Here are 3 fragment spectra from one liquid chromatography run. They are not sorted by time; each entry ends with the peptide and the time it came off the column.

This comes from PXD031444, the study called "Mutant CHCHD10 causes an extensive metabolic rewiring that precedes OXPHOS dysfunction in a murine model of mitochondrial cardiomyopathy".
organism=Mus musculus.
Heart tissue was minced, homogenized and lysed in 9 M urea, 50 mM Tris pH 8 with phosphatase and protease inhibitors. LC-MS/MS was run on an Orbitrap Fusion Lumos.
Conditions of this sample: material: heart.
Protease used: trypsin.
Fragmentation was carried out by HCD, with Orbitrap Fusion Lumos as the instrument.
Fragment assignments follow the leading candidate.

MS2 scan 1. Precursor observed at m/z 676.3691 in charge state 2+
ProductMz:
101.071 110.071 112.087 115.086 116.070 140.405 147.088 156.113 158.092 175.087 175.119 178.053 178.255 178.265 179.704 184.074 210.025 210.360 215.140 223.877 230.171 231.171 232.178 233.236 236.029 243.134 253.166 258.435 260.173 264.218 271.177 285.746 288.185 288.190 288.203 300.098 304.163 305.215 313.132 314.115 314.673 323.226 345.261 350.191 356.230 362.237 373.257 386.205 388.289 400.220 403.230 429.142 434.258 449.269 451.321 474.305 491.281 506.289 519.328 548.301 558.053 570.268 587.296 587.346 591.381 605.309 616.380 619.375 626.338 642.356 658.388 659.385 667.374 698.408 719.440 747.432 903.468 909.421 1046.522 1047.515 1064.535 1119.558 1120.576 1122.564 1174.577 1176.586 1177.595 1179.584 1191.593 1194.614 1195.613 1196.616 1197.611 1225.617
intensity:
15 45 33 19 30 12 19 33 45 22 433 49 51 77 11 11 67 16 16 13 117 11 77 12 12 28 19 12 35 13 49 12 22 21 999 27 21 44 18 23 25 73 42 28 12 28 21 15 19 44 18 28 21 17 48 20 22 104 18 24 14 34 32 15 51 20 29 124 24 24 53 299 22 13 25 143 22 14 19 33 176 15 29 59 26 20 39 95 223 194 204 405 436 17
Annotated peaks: 175.119 [y1] | 288.203 [y2] | 403.230 [y3] | 605.309 [y4] | 903.468 [y7] | 362.237 [b1] | 449.269 [b2] | 506.289 [b3] | 619.375 [b4] | 747.432 [b5] | 1064.535 [b7] | 158.092 [y1-NH3] | 271.177 [y2-NH3] | 386.205 [y3-NH3] | 587.296 [y4-H2O] | 1046.522 [b7-H2O] | 1047.515 [b7-NH3] | 591.381 [a4] | 719.440 [a5] | 101.071 [immonium Q] | 112.087 [immonium R-NH3] | 305.215 [whole tag]
Matches: {"[+304.2071]-GSGIQW[+15.9949]DLR": "90%"}
Recorded at 30.1 min

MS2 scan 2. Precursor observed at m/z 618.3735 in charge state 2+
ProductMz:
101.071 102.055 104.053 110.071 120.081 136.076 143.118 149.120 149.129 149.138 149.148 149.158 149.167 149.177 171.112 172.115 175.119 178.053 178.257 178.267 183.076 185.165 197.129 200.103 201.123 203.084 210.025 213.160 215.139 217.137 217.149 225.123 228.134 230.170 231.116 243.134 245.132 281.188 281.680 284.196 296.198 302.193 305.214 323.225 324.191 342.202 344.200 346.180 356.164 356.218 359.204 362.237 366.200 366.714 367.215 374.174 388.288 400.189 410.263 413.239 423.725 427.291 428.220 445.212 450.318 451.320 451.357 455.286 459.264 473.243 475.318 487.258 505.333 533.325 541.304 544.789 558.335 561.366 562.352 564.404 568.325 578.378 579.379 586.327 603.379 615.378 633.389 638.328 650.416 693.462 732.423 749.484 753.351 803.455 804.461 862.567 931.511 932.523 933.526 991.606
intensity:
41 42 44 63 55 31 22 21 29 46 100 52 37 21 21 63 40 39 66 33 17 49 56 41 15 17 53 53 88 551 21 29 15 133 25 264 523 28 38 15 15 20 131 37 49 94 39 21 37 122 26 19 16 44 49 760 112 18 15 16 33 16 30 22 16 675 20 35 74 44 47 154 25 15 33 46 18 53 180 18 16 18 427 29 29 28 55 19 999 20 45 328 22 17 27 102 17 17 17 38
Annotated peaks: 451.320 [y1] | 579.379 [y2] | 650.416 [y3] | 749.484 [y4] | 862.567 [y5] | 991.606 [y6] | 245.132 [b2] | 374.174 [b3] | 487.258 [b4] | 586.327 [b5] | 561.366 [y2-H2O] | 562.352 [y2-NH3] | 633.389 [y3-NH3] | 356.164 [b3-H2O] | 217.137 [a2] | 346.180 [a3] | 459.264 [a4] | 558.335 [a5] | 143.118 [VA-CO internal] | 171.112 [VA internal] | 185.165 [LV-CO internal] | 200.103 [AQ internal] | 213.160 [LV internal] | 215.139 [LE-CO internal] | 225.123 [LE-H2O internal] | 243.134 [LE internal] | 284.196 [LVA internal] | 324.191 [ELV-H2O internal] | 342.202 [ELV internal] | 356.218 [LEL internal] | 413.239 [ELVA internal] | 455.286 [LELV internal] | 101.071 [immonium Q] | 102.055 [immonium E] | 104.053 [immonium M] | 305.214 [whole tag]
Matches: {"MLELVAQK[+304.2071]": "99%"}
Recorded at 50.5 min

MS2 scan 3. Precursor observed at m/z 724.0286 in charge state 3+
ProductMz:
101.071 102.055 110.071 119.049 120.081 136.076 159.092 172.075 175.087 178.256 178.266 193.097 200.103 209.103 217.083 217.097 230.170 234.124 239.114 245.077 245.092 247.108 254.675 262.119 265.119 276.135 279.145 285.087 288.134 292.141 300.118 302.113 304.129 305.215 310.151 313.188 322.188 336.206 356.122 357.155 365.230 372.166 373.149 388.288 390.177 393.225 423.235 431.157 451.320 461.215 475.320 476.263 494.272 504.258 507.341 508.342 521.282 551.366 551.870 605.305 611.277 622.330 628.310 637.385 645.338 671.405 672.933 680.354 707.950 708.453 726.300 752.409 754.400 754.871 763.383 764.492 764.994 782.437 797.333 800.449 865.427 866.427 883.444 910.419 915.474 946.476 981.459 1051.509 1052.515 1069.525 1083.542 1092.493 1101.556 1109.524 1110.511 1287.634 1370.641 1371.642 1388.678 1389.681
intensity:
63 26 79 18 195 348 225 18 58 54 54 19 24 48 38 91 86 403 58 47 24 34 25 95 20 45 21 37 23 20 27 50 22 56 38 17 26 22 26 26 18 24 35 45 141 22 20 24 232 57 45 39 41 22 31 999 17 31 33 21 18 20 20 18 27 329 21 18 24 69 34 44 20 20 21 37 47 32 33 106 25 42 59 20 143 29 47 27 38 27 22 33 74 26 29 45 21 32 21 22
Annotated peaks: 451.320 [y1] | 508.342 [y2] | 254.675 [y2^2] | 671.405 [y3] | 336.206 [y3^2] | 800.449 [y4] | 915.474 [y5] | 1101.556 [y6] | 1287.634 [y7] | 1388.678 [y8] | 262.119 [b2] | 390.177 [b3] | 461.215 [b4] | 645.338 [b6] | 883.444 [b8] | 1069.525 [b9] | 628.310 [b10^2] | 1370.641 [b11] | 782.437 [y4-H2O] | 1083.542 [y6-H2O] | 946.476 [y13-NH3^2] | 245.092 [b2-NH3] | 372.166 [b3-H2O] | 373.149 [b3-NH3] | 865.427 [b8-H2O] | 1051.509 [b9-H2O] | 234.124 [a2] | 200.103 [QA internal] | 209.103 [AH internal] | 217.083 [DE-CO internal] | 239.114 [HT internal] | 245.077 [DE internal] | 276.135 [FQ internal] | 288.134 [TW internal] | 292.141 [AHT-H2O internal] | 302.113 [WD internal] | 310.151 [AHT internal] | 313.188 [QAL internal] | 322.188 [LAH internal] | 393.225 [ALAH internal] | 423.235 [LAHT internal] | 431.157 [WDE internal] | 611.277 [HTWW internal] | 101.071 [immonium Q] | 102.055 [immonium E] | 110.071 [immonium H] | 120.081 [immonium F] | 136.076 [immonium Y] | 159.092 [immonium W] | 305.215 [whole tag] | 1371.642 [b11+i] | 1389.681 [y8+i]
Matches: {"NFQALAHTWWDEYGK[+304.2071]": "99%"}
Recorded at 81.2 min